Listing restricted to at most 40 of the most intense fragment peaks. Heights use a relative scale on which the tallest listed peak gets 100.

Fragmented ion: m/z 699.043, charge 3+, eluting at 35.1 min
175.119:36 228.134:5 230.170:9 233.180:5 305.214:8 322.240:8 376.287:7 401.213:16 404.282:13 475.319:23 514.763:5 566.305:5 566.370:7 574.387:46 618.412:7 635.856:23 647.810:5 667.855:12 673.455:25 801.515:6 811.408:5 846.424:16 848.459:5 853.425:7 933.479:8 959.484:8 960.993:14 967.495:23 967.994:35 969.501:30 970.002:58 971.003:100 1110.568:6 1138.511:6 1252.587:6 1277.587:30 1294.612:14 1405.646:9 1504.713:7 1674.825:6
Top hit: no confident match
Measured neutral mass: 2094.107 Da

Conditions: Sample organism: Homo sapiens. Protease: trypsin. Run on Orbitrap Exploris 480, fragmented with HCD.